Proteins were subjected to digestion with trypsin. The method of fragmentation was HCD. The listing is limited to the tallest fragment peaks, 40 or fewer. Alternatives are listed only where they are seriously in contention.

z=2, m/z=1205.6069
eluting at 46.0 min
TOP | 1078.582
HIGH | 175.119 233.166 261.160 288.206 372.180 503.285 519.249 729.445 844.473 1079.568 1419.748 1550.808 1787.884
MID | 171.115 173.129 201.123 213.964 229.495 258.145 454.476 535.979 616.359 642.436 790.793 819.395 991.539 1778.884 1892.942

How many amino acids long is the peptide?
20 residues.

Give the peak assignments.
y4 (503.29), y5 (616.36), y6 (729.45), y7 (844.47), y8 (991.54), y9 (1078.58), y12 (1419.75), y13 (1550.81), y15 (1778.88), b2 (261.16), b4 (519.25), a2 (233.17), int. IS-CO (173.13), int. IS (201.12), int. LEE (372.18)

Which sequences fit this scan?
FLEELNNMNNISFDIINEIK - secure

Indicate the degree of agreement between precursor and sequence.
Compared with the calculated m/z (1205.6016), the error amounts to +4.4 ppm.

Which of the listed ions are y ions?
y4, y5, y6, y7, y8, y9, y12, y13 and y15.

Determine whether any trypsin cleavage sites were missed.
Missed cleavages: none.